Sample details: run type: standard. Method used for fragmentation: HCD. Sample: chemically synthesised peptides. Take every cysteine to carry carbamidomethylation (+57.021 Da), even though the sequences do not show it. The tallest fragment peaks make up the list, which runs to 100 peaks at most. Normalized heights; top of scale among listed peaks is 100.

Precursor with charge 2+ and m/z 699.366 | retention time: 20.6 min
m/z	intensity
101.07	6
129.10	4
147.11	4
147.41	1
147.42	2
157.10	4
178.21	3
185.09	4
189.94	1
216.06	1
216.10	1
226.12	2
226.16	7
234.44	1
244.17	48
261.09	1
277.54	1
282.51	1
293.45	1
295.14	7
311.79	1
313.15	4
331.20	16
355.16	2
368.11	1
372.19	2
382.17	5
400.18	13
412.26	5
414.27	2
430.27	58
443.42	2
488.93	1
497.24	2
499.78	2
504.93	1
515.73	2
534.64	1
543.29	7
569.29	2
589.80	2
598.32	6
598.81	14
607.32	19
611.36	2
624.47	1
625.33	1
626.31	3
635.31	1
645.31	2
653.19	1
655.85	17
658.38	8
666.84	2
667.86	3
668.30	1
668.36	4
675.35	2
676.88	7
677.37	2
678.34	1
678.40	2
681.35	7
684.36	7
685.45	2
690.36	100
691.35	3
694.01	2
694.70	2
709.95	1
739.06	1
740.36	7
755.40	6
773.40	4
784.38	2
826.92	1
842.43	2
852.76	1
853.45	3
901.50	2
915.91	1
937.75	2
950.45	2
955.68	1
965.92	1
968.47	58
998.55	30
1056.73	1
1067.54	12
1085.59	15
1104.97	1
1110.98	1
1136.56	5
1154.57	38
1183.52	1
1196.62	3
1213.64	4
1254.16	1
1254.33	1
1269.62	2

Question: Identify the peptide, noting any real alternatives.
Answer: SPQSPKDIDVSPK
Match probability: 99%

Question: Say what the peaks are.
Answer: 101.07 -> imm Q, 129.10 -> y1-H2O, 147.11 -> y1, 157.10 -> a2, 185.09 -> b2, 216.10 -> QS internal, 226.12 -> PQ internal, 226.16 -> y2-H2O, 244.17 -> y2, 295.14 -> b3-H2O, 313.15 -> b3, 331.20 -> y3, 372.19 -> a4, 382.17 -> b4-H2O, 400.18 -> b4, 412.26 -> y4-H2O, 430.27 -> y4, 497.24 -> b5, 499.78 -> y9++, 543.29 -> y10++, 569.29 -> PKDID internal, 598.32 -> y11-H2O++, 598.81 -> y11-NH3++, 607.32 -> y11++, 625.33 -> b6, 626.31 -> b12++, 655.85 -> y12++, 658.38 -> y6, 668.36 -> PKDIDV internal, 690.36 -> p-H2O++, 740.36 -> b7, 755.40 -> y7-H2O, 773.40 -> y7, 853.45 -> b8, 901.50 -> y8, 950.45 -> b9-H2O, 968.47 -> b9, 998.55 -> y9, 1067.54 -> b10, 1085.59 -> y10, 1136.56 -> b11-H2O, 1154.57 -> b11, 1196.62 -> y11-NH3, 1213.64 -> y11

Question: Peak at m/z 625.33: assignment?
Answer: m/z 625.33 = b6; the first 6 residues (SPQSPK), charge 1+.

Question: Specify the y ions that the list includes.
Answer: y1, y2, y3, y4, y6, y7, y8, y9, y10, y11 and y12.

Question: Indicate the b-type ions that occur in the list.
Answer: b2, b3, b4, b5, b6, b7, b8, b9, b10, b11 and b12.

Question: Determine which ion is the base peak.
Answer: The signal at m/z 690.36 is annotated p-H2O++: the whole peptide after loss of water.